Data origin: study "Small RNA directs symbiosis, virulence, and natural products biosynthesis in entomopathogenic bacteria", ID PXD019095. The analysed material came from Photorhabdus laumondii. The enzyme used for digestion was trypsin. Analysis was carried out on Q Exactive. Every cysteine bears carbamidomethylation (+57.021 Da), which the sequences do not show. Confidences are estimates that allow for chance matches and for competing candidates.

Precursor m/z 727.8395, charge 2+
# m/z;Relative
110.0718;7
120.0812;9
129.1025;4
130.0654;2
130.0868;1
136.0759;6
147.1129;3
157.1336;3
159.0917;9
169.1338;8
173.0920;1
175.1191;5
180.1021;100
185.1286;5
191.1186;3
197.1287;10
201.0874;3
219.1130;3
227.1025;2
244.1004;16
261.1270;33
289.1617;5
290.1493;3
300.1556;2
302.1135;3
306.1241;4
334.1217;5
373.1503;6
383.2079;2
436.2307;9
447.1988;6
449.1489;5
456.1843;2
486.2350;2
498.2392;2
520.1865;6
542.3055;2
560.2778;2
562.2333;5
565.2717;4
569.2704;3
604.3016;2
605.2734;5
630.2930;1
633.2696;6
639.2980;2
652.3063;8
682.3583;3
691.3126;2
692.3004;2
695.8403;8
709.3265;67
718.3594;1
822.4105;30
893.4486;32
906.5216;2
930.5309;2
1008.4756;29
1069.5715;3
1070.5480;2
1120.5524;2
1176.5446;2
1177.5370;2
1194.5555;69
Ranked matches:
1. LM[Oxidation]WDAIGSEFGGR (0.99)
Mods: oxidation on M2
Formula: C64H95N17O20S
Mass error: -1.1 ppm
Intensity explained: 68%
Bonds covered: 10 of 12
Protein's organism: Photorhabdus laumondii
Measured neutral mass: 1453.664 Da
Peak labels:
* 120.0812 = immonium F
* 157.1336 = internal AI-28
* 159.0917 = immonium W
* 175.1191 = y1
* 185.1286 = internal AI
* 197.1287 = b2-64
* 261.1270 = b2
* 289.1617 = y3
* 300.1556 = internal DAI
* 302.1135 = internal WD
* 306.1241 = internal M[Oxidation]W-28
* 334.1217 = internal M[Oxidation]W
* 373.1503 = internal WDA
* 383.2079 = b3-64
* 436.2307 = y4
* 449.1489 = internal M[Oxidation]WD
* 486.2350 = internal WDAI
* 498.2392 = b4-64
* 520.1865 = internal M[Oxidation]WDA
* 562.2333 = b4
* 565.2717 = y5
* 569.2704 = b5-64
* 605.2734 = a5
* 633.2696 = b5
* 652.3063 = y6
* 682.3583 = b6-64
* 691.3126 = y7-18
* 692.3004 = y7-17
* 695.8403 = precursor-64(2+)
* 709.3265 = y7
* 822.4105 = y8
* 893.4486 = y9
* 1008.4756 = y10
* 1176.5446 = y11-18
* 1177.5370 = y11-17
* 1194.5555 = y11